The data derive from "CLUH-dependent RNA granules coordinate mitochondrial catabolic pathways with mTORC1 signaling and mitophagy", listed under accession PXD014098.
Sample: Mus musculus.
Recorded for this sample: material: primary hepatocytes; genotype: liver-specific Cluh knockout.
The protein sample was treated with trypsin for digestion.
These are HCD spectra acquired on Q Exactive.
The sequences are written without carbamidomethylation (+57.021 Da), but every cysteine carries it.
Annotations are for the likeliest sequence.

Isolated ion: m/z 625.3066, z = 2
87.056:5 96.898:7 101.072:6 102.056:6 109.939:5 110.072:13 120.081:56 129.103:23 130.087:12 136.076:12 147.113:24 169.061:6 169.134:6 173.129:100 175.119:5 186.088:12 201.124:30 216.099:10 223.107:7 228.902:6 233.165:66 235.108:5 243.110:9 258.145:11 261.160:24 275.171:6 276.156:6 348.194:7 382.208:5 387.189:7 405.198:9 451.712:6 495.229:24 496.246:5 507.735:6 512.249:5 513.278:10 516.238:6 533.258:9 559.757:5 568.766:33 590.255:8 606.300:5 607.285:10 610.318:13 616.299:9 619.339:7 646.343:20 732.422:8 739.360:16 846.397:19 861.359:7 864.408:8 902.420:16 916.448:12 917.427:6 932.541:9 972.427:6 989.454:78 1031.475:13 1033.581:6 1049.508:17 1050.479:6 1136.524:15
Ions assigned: 147.11 is y1, 610.32 is y4, 739.36 is y5, 902.42 is y6, 451.71 is y6^2+, 989.45 is y7, 495.23 is y7^2+, 1136.52 is y8, 568.77 is y8^2+, 261.16 is b2, 348.19 is b3, 129.10 is y1-H2O, 130.09 is y1-NH3, 972.43 is y7-NH3, 559.76 is y8-H2O^2+, 233.17 is a2, 616.30 is parent-H2O^2+, 235.11 is FS internal, 102.06 is Imm-E, 120.08 is Imm-F, 136.08 is Imm-Y
Putative IDs:
1) IFSYECRFK, near certain
Modifications: only the fixed ones | Formula: C58H84N14O15S | Intensity explained: 49% | Cleavages seen: 6 of 8 | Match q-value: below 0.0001 | Protein match: L-gulonolactone oxidase (Gulo, P58710) | Organism: Mus musculus | Residues the ladder does not order: C6-F8